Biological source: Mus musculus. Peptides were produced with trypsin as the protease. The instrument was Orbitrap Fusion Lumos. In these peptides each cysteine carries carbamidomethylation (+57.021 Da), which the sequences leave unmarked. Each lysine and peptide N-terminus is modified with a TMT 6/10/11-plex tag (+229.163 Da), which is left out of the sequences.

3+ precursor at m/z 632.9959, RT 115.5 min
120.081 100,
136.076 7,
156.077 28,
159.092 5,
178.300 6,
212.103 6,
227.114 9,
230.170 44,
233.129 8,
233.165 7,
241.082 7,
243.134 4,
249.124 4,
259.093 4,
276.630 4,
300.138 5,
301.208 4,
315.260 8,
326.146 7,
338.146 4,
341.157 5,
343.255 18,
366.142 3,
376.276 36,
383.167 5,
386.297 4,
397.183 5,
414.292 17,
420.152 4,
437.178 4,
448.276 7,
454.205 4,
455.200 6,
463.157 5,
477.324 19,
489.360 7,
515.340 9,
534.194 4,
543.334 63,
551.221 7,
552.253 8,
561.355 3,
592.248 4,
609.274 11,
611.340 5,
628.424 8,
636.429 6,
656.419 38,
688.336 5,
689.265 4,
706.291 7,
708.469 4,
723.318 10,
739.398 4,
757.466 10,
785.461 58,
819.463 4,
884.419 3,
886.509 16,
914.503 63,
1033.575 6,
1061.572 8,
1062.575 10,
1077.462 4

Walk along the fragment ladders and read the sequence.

The precursor appears at m/z 632.9959 with charge 3+; its neutral mass is 1895.966 Da.

y-ion series, C-terminus onward, starting at 19.018 (water plus a proton):
y1 156.077: +137.059 = H
y2 227.114: +71.037 = A
y3 341.157: +114.043 = N
y4 455.200: +114.043 = N
y5 552.253: +97.053 = P
y6 609.274: +57.021 = G
y7 723.318: +114.044 = N
From the last y ion to the intact peptide (MH+): 1173.66 = an unread stretch

Series: b; read from: N-terminus; start: a proton (1.007):
b1 343.255: +342.248 = L/I with the terminal +229.16
b2 414.292: +71.037 = A
b3 543.334: +129.042 = E
b4 656.419: +113.085 = L/I
b5 785.461: +129.042 = E
b6 914.503: +129.042 = E
b7 1061.572: +147.069 = F

Given the precursor mass, the b ion at 1061.572 and the y ion at 723.318 break bonds that are 113.09 apart: L/I

The peptide in the match is LAELEEFINGPNNAH, at 1895.958 Da by calculation. The ladders do not distinguish L from I.

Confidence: 99%
Matched peaks: 120.081 [F immonium]; 156.077 [y1]; 212.103 [int PN]; 227.114 [y2]; 230.170 [whole tag]; 241.082 [int EE-H2O]; 243.134 [int EL]; 259.093 [int EE]; 276.630 [y5++]; 315.260 [a1]; 326.146 [int PNN]; 341.157 [y3]; 343.255 [b1]; 383.167 [int NGPN]; 386.297 [a2]; 397.183 [int PNNA]; 414.292 [b2]; 455.200 [y4]; 515.340 [a3]; 543.334 [b3]; 552.253 [y5]; 592.248 [y6-NH3]; 609.274 [y6]; 628.424 [a4]; 656.419 [b4]; 706.291 [y7-NH3]; 723.318 [y7]; 757.466 [a5]; 785.461 [b5]; 886.509 [a6]; 914.503 [b6]; 1033.575 [a7]; 1061.572 [b7]; 1062.575 [b7 13C]